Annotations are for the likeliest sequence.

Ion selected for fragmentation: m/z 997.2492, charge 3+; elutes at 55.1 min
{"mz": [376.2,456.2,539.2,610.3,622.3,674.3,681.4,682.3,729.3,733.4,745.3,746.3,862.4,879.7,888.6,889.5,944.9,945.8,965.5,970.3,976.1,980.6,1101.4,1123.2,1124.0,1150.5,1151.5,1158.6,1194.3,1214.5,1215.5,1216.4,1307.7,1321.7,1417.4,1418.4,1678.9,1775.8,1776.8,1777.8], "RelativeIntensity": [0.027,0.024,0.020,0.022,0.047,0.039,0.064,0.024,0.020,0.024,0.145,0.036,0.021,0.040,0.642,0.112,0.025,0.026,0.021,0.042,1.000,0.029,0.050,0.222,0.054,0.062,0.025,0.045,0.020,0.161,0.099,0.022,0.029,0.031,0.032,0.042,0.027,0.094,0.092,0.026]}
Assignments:
m/z 376.2: y1
m/z 733.4: y2
m/z 862.4: y3
m/z 1321.7: y7
m/z 1678.9: y10
m/z 1775.8: y11
m/z 888.6: y11++
m/z 944.9: y12++
m/z 980.6: y13++
m/z 1123.2: y16++
m/z 1158.6: y17++
m/z 456.2: b2
m/z 674.3: b4
m/z 745.3: b5
m/z 1101.4: b9
m/z 1214.5: b10
m/z 1307.7: b20++
m/z 746.3: b5 isotope
m/z 1215.5: b10 isotope
m/z 1776.8: y11 isotope
Candidate: [+229.1629]-ILM[+15.9949]AAPGMAIPPFIMNTLEK[+229.1629]K[+229.1629] - near certain
Elemental formula: C129[13C]12H236N27[15N]3O33S3 | Precursor mass error: +2.4 ppm | Cleavages seen: 11 of 20 | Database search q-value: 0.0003 | Protein: Sideroflexin-1 (SFXN1, Q9H9B4) | Location: 234-254 | Protein's organism: Homo sapiens | Residues the ladder does not order: I1-L2, M3-A4, P6-M8, P12-I14, M15-L18

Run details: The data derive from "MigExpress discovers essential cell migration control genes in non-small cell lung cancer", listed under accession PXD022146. The sample under study is from Homo sapiens. Digested with trypsin. Mass spectrometer Orbitrap Fusion Lumos, fragmentation CID. Fragments were measured at unit resolution, so match them within 0.5 m/z.